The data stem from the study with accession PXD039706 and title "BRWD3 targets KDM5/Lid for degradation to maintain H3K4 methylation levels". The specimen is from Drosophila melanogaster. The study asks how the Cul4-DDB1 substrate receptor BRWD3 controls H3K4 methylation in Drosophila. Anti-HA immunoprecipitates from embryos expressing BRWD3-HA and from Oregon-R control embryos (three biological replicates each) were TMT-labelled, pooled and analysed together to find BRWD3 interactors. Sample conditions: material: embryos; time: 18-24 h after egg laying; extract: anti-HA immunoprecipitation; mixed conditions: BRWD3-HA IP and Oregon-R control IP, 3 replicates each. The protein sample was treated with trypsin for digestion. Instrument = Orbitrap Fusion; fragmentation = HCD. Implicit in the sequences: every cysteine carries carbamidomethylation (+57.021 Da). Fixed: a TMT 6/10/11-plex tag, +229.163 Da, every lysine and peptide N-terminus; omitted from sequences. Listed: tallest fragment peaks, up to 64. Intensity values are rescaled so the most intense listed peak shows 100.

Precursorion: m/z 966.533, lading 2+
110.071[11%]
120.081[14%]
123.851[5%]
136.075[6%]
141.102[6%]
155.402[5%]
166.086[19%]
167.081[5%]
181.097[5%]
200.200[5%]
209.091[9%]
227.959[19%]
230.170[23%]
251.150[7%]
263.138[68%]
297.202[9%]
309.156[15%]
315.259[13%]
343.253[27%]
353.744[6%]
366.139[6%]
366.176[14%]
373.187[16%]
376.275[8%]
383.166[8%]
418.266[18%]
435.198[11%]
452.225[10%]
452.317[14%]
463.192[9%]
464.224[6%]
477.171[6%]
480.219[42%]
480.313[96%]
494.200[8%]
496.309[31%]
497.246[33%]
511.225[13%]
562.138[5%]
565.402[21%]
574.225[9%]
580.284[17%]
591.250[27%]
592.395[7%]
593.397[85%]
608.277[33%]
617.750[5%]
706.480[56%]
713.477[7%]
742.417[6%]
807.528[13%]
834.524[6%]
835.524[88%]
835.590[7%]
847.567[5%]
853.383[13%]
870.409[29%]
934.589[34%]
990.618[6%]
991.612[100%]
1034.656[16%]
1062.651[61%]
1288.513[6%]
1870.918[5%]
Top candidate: LHIIEVGAPPNGNQPF
Estimated confidence: 99%
Mods: only the fixed ones | Chemical formula: C86[13C]4H139N22[15N]O24 | Calculated mass: 1931.0468 Da | Cleavages seen: 10 of 15 | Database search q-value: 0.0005 | Protein: Clathrin heavy chain (Chc, P29742) | Position in protein: 228-243 | Precursor neutral mass: 1931.051 Da
Peak identities: 166.086 [y1], 263.138 [y2], 870.409 [y8], 343.253 [b1], 480.313 [b2], 593.397 [b3], 706.480 [b4], 835.524 [b5], 934.589 [b6], 991.612 [b7], 1062.651 [b8], 373.187 [y3-H2O], 853.383 [y8-NH3], 315.259 [a1], 452.317 [a2], 565.402 [a3], 807.528 [a5], 1034.656 [a8], 251.150 [int. HI], 309.156 [int. PPN], 366.176 [int. PPNG], 383.166 [int. PNGN], 480.219 [int. PPNGN], 511.225 [int. PNGNQ], 608.277 [int. PPNGNQ], 110.071 [H immonium], 120.081 [F immonium], 230.170 [cleaved tag]